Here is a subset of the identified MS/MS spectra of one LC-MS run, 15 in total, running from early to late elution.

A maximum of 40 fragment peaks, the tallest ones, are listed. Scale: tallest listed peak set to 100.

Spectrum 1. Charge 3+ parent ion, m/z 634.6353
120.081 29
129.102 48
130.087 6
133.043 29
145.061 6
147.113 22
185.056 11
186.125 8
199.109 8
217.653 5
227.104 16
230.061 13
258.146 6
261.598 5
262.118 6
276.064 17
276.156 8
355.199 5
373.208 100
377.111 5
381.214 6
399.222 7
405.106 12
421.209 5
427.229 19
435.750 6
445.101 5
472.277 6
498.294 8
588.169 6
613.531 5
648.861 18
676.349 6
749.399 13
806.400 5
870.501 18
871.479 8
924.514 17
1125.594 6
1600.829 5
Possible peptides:
  C[+57.0215]DEGGSPGSGKPSTLVPEK (90%)
Formula: C78H128N22O31S
Theoretical neutral mass: 1900.8837 Da
Share of listed intensity explained: 74%
Observed mass: 1900.884 Da
Order taken from the database: C1-D2, G4-S6, P7-K11, P12-L15
Matched peaks: y1-H2O = 129.10 | y1-NH3 = 130.09 | a1 = 133.04 | GS internal = 145.06 | y1 = 147.11 | GK internal = 186.13 | PE-CO internal = 199.11 | PE internal = 227.10 | y2-H2O = 258.15 | b2 = 276.06 | y2 = 276.16 | y3-H2O = 355.20 | y3 = 373.21 | a3 = 377.11 | PSTL internal = 399.22 | b3 = 405.11 | PGSGK internal = 427.23 | y8++ = 435.75 | y4 = 472.28 | PSTLV internal = 498.29 | b6-H2O = 588.17 | y13++ = 648.86 | y16++ = 749.40 | y8 = 870.50

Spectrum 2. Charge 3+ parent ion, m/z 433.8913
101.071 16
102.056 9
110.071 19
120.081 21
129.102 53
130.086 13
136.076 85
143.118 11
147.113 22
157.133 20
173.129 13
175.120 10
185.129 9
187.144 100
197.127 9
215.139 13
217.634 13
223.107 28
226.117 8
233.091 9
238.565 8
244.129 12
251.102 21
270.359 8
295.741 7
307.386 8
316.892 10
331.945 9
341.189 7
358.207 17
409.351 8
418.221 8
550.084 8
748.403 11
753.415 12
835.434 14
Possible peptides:
  TIYSSFDKPNK (90%)
Formula: C59H90N14O19
Theoretical neutral mass: 1298.6507 Da
Share of listed intensity explained: 68%
Observed mass: 1298.652 Da
Order taken from the database: T1-I2, Y3-S4, F6-K8, P9-N10
Matched peaks: F immonium = 120.08 | y1-H2O = 129.10 | y1-NH3 = 130.09 | Y immonium = 136.08 | y1 = 147.11 | a2 = 187.14 | b2-H2O = 197.13 | b2 = 215.14 | YS-CO internal = 223.11 | YS-H2O internal = 233.09 | y2-NH3 = 244.13 | YS internal = 251.10 | y3-NH3 = 341.19 | y3 = 358.21 | y7++ = 418.22 | y6 = 748.40 | y7 = 835.43

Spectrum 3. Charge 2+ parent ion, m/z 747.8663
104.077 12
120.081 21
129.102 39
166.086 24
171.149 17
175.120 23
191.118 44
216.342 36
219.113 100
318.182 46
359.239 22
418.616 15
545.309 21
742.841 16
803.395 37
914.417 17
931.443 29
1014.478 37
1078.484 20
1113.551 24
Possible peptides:
  AFVVM[+15.9949]QEEGEAIR (99%)
Formula: C64H103N17O22S
Theoretical neutral mass: 1493.7184 Da
Share of listed intensity explained: 67%
Observed mass: 1493.718 Da
Order taken from the database: A1-F2, G9-E10, A11-I12
Matched peaks: F immonium = 120.08 | y1 = 175.12 | a2 = 191.12 | b2 = 219.11 | b3 = 318.18 | y3 = 359.24 | y5 = 545.31 | y7 = 803.40 | y8-NH3 = 914.42 | y8 = 931.44 | y9 = 1078.48 | y10-CH4SO = 1113.55

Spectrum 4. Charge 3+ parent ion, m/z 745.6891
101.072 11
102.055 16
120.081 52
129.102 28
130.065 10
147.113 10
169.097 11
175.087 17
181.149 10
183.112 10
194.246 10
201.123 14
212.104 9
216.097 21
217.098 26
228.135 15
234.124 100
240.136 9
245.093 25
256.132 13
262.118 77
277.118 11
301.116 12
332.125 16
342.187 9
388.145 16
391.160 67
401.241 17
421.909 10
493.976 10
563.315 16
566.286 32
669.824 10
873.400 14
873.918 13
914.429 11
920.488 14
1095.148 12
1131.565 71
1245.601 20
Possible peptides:
  NFEVSQGDLNPNDEINSSKK (90%)
Formula: C93H147N27O37
Theoretical neutral mass: 2234.0451 Da
Share of listed intensity explained: 71%
Observed mass: 2234.045 Da
Order taken from the database: N1-F2, V4-L9, P11-I15, N16-K19
Matched peaks: Q immonium = 101.07 | E immonium = 102.06 | F immonium = 120.08 | y1-H2O = 129.10 | y1 = 147.11 | NP internal = 212.10 | SQ internal = 216.10 | LN internal = 228.14 | a2 = 234.12 | b2-NH3 = 245.09 | b2 = 262.12 | FE internal = 277.12 | QGD internal = 301.12 | SQGD internal = 388.15 | b3 = 391.16 | y5 = 563.32 | y10++ = 566.29 | y17-NH3++ = 914.43 | y10 = 1131.57 | y11 = 1245.60

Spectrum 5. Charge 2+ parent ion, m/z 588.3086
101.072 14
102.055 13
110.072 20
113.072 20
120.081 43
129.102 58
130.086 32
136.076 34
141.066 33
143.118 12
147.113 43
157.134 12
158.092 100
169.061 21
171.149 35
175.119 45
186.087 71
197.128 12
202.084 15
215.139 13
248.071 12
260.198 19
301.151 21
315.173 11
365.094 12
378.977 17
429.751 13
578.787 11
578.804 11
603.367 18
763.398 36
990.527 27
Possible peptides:
  NANIC[+57.0215]TELLK (90%)
Formula: C49H86N14O17S
Theoretical neutral mass: 1174.6016 Da
Share of listed intensity explained: 51%
Observed mass: 1174.603 Da
Order taken from the database: N1-A2, N3-I4, T6-L8
Matched peaks: E immonium = 102.06 | y1-H2O = 129.10 | y1-NH3 = 130.09 | y1 = 147.11 | a2 = 158.09 | b2-NH3 = 169.06 | b2 = 186.09 | y2 = 260.20 | y5 = 603.37 | y6 = 763.40 | y8 = 990.53

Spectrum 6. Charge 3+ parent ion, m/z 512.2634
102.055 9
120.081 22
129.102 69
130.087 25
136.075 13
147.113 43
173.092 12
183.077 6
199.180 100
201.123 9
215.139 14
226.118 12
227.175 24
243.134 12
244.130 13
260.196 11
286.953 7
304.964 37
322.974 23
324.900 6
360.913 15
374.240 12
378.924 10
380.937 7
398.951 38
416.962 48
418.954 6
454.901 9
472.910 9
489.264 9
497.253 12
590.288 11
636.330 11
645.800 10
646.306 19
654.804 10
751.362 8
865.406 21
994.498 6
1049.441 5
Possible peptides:
  LLEADKNDFDNLK (99%)
Formula: C67H107N17O24
Theoretical neutral mass: 1533.7675 Da
Share of listed intensity explained: 60%
Observed mass: 1533.768 Da
Order taken from the database: A4-D5
Matched peaks: E immonium = 102.06 | F immonium = 120.08 | y1-H2O = 129.10 | y1-NH3 = 130.09 | y1 = 147.11 | a2 = 199.18 | LE-CO internal = 215.14 | b2 = 227.18 | LE internal = 243.13 | DK internal = 244.13 | y2 = 260.20 | y3 = 374.24 | y4 = 489.26 | y8++ = 497.25 | y10++ = 590.29 | y5 = 636.33 | y11-H2O++ = 645.80 | y11++ = 654.80 | y6 = 751.36 | y7 = 865.41

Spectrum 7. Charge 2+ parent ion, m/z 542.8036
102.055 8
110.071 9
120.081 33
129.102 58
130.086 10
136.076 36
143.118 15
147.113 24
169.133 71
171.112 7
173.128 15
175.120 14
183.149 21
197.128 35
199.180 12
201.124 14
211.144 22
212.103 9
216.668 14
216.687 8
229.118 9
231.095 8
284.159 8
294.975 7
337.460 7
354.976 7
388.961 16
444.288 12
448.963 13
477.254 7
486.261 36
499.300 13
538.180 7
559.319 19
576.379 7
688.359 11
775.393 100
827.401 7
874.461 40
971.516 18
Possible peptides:
  IPVSEDVLGR (99%)
Formula: C47H81N13O16
Theoretical neutral mass: 1083.5924 Da
Share of listed intensity explained: 40%
Observed mass: 1083.593 Da
Order taken from the database: V7-G9
Matched peaks: E immonium = 102.06 | y1 = 175.12 | a2 = 183.15 | b2 = 211.14 | PVS internal = 284.16 | y4 = 444.29 | y9-H2O++ = 477.25 | y9++ = 486.26 | y5 = 559.32 | y6 = 688.36 | y7 = 775.39 | y8 = 874.46 | y9 = 971.52

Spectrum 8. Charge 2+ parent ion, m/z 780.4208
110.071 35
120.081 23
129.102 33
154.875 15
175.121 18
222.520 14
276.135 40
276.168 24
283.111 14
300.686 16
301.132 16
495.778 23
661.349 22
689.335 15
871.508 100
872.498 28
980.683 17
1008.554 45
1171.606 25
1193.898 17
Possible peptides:
  FGALYHPNTLITGR (90%)
Formula: C72H110N20O19
Theoretical neutral mass: 1558.8256 Da
Share of listed intensity explained: 64%
Observed mass: 1558.827 Da
Order taken from the database: F1-A3, P7-G13
Matched peaks: H immonium = 110.07 | F immonium = 120.08 | y1 = 175.12 | b3 = 276.14 | y9-H2O++ = 495.78 | a6 = 661.35 | b6 = 689.34 | y8 = 871.51 | y9 = 1008.55 | y10 = 1171.61

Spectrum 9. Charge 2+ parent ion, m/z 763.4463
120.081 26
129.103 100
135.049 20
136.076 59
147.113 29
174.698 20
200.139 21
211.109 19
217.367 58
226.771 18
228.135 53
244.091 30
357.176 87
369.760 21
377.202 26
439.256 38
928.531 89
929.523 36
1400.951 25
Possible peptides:
  INELKPDILLTEK (90%)
Formula: C69H120N16O22
Theoretical neutral mass: 1524.8763 Da
Share of listed intensity explained: 63%
Observed mass: 1524.878 Da
Order taken from the database: I1-N2, L4-K5, P6-L10, T11-E12
Matched peaks: y1-H2O = 129.10 | y1 = 147.11 | a2 = 200.14 | b2-NH3 = 211.11 | b2 = 228.14 | NE internal = 244.09 | b3 = 357.18 | y3 = 377.20 | PDIL internal = 439.26 | y8 = 928.53

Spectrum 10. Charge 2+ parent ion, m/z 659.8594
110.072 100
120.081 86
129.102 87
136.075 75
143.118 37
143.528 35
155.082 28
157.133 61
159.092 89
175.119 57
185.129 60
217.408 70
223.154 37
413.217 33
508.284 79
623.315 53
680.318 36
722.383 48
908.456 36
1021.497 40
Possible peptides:
  LALNNAVDLGYR (99%)
Formula: C58H95N17O18
Theoretical neutral mass: 1317.7041 Da
Share of listed intensity explained: 44%
Observed mass: 1317.704 Da
Order taken from the database: L1-A2, N4-A6, L9-Y11
Matched peaks: Y immonium = 136.08 | a2 = 157.13 | y1 = 175.12 | b2 = 185.13 | ALNN internal = 413.22 | y4 = 508.28 | y5 = 623.32 | y6 = 722.38 | y9 = 1021.50

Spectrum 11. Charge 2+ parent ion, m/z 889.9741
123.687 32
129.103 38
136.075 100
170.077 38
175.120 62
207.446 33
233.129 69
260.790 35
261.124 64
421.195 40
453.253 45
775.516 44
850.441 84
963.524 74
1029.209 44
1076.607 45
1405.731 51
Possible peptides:
  YPINQSIIFVNTVDR (90%)
Formula: C81H127N21O24
Theoretical neutral mass: 1777.9363 Da
Share of listed intensity explained: 61%
Observed mass: 1777.934 Da
Order taken from the database: Y1-P2, N4-S6, F9-D14
Matched peaks: Y immonium = 136.08 | y1 = 175.12 | a2 = 233.13 | b2 = 261.12 | y7 = 850.44 | y8 = 963.52 | y9 = 1076.61 | y12 = 1405.73

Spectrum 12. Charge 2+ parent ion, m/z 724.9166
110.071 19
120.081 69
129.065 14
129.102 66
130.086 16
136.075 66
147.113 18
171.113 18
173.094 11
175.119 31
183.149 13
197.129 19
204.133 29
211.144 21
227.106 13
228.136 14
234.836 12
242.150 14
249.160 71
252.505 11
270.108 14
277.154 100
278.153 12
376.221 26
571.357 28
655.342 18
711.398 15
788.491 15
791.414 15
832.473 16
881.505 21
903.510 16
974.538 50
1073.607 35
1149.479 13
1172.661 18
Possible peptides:
  YLVVAANFPSVLR (99%)
Formula: C69H109N17O17
Theoretical neutral mass: 1447.8187 Da
Share of listed intensity explained: 58%
Observed mass: 1447.819 Da
Order taken from the database: Y1-L2, N7-F8, P9-L12
Matched peaks: F immonium = 120.08 | Y immonium = 136.08 | VA internal = 171.11 | y1 = 175.12 | VAA internal = 242.15 | a2 = 249.16 | b2 = 277.15 | b3 = 376.22 | y5 = 571.36 | y7 = 832.47 | y8 = 903.51 | y9 = 974.54 | y10 = 1073.61 | y11 = 1172.66

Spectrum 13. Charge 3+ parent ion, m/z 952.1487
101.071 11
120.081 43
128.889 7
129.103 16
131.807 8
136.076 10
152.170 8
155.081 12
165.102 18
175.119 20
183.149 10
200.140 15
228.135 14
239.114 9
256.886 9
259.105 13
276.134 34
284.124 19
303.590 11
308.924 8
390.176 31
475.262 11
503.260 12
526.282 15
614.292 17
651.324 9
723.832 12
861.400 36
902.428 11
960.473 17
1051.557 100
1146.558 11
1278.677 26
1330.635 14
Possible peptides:
  FQNIGENKETSQSINLPINLYFER (90%)
Formula: C127H196N34O41
Theoretical neutral mass: 2853.4297 Da
Share of listed intensity explained: 62%
Observed mass: 2853.424 Da
Order taken from the database: F1-Q2, G5-I14, N15-L16, P17-L20, Y21-E23
Matched peaks: Q immonium = 101.07 | F immonium = 120.08 | Y immonium = 136.08 | y1 = 175.12 | NI-CO internal = 200.14 | NI internal = 228.14 | b2-NH3 = 259.11 | b2 = 276.13 | b3 = 390.18 | a4 = 475.26 | b4 = 503.26 | y8++ = 526.28 | y4 = 614.29 | b13-NH3++ = 723.83 | y8 = 1051.56 | y10 = 1278.68

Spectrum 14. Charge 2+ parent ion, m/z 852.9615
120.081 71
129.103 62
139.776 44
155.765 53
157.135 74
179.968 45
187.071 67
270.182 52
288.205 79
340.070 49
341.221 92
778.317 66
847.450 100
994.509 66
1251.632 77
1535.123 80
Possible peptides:
  LGVALEQFTSLEELR (90%)
Formula: C76H125N19O25
Theoretical neutral mass: 1703.9094 Da
Share of listed intensity explained: 50%
Observed mass: 1703.908 Da
Order taken from the database: L1-V3, E6-Q7, T9-E13, L14-R15
Matched peaks: F immonium = 120.08 | b3 = 270.18 | y2 = 288.21 | b4 = 341.22 | y7 = 847.45 | y8 = 994.51 | y10 = 1251.63

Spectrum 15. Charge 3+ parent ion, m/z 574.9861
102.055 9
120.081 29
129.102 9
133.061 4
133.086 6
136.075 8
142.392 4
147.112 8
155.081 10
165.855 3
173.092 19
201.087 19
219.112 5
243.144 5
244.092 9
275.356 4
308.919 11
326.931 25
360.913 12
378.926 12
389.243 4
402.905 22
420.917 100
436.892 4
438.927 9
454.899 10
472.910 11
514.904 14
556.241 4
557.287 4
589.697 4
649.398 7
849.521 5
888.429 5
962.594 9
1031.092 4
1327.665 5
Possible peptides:
  AEFADQVLSLFINKK (90%)
Formula: C80H127N19O23
Theoretical neutral mass: 1721.9352 Da
Share of listed intensity explained: 27%
Observed mass: 1721.936 Da
Order taken from the database: A1-E2, F3-V7, S9-L10, F11-I12, N13-K14
Matched peaks: E immonium = 102.06 | F immonium = 120.08 | y1-H2O = 129.10 | y1 = 147.11 | a2 = 173.09 | b2 = 201.09 | y3 = 389.24 | y5 = 649.40 | y7 = 849.52 | y8 = 962.59

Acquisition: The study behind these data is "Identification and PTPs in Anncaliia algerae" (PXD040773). The sample derives from Anncaliia algerae. The study sought new polar tube proteins of the microsporidian Anncaliia algerae. Polar tubes were purified from germinated spores, and their proteins were extracted in three ways (total extract, SDS extract, and sequential SDS then DTT extract) and identified by LC-MS/MS. Sample details: material: purified polar tubes from germinated spores; extract: total extract: 2.5% SDS with 100 mM DTT. The protease used was trypsin. Spectra from Q Exactive HF, fragmentation method HCD.